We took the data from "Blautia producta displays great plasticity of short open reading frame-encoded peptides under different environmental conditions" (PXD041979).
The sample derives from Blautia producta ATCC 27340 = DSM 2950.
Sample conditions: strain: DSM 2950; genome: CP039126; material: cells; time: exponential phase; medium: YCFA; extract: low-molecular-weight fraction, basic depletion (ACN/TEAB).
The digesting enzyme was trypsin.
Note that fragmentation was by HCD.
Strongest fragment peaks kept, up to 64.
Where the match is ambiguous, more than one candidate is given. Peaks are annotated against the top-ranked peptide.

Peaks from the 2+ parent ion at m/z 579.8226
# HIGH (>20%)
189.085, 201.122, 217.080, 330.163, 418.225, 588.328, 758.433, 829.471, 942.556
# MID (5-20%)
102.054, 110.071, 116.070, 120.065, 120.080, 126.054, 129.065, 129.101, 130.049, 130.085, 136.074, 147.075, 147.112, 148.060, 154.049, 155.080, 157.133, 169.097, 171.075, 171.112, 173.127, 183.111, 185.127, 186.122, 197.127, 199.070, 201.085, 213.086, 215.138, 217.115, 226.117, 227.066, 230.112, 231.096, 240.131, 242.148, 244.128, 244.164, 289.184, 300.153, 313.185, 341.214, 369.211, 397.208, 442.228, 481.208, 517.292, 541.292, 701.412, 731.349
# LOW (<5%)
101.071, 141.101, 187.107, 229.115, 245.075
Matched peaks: {"217.080": "b2+", "829.471": "y9+", "758.433": "y8+", "189.085": "a2+", "942.556": "y10+", "588.328": "y6+", "330.163": "b3+", "201.122": "y2-NH3+", "418.225": "y4+", "129.101": "y1-H2O+", "102.054": "imm. E", "242.148": "int(IAG)", "147.112": "y1+", "701.412": "y7+", "130.085": "y1-NH3+", "517.292": "y5+", "199.070": "b2-H2O+", "157.133": "int(IA-CO)", "289.184": "y3+", "185.127": "int(IA)", "300.153": "int(AVE)", "313.185": "int(AGLA)", "129.065": "int(AG)", "201.085": "int(EA)", "341.214": "int(GLAV)", "171.112": "int(GL)", "229.115": "int(VE)", "101.071": "int(AG-CO)"}
Assignment: SEIAGLAVEAAK
Confidence in the match: very high
Modified residues: none; Molecular formula: C50H87N13O18; Error: +1.2 ppm; Cleavages seen: 9 of 11; Observed mass: 1157.631 Da; Residues the ladder does not order: S1-E2